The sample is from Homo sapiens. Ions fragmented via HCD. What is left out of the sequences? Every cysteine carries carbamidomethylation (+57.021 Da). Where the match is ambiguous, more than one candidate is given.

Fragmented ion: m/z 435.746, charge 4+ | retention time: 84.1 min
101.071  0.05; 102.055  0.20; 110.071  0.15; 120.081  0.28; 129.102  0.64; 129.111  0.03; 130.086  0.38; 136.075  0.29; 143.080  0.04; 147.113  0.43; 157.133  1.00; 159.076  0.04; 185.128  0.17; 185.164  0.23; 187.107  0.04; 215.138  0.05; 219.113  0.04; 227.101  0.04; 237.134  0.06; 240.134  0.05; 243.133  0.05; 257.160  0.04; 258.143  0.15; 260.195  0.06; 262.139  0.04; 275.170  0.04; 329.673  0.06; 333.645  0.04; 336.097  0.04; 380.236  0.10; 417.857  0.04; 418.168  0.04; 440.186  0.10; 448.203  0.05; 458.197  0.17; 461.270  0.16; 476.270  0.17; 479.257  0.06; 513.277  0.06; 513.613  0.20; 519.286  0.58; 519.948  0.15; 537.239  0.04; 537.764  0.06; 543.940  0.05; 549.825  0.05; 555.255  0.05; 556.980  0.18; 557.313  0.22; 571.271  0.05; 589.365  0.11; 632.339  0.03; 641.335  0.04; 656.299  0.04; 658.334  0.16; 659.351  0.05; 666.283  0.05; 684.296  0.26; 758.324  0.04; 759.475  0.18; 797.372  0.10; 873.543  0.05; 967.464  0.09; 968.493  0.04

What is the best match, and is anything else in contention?
ALEGRDPELGLKSVQK
How sure: 0.99

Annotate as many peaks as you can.
imm(Q) at 101.071; imm(E) at 102.055; y1-H2O at 129.102; imm(R) at 129.111; y1-NH3 at 130.086; y1 at 147.113; a2 at 157.133; b2 at 185.128; internal SV at 187.107; internal LE-CO at 215.138; internal PE at 227.101; internal LE at 243.133; y2-H2O at 257.160; y2-NH3 at 258.143; y2 at 275.170; y7++ at 380.236; internal EGRD at 458.197; y4 at 461.270; y13+++ at 476.270; y14+++ at 519.286; y10++ at 549.825; y15+++ at 556.980; y15+++ 13C at 557.313; y5 at 589.365; y7 at 759.475

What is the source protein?
Elongation factor Tu, mitochondrial (TUFM, P49411), residues 226 to 241.

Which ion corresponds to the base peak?
At m/z 157.133 the ion is a2, which denotes the first 2 residues (AL), charge 1+, minus CO.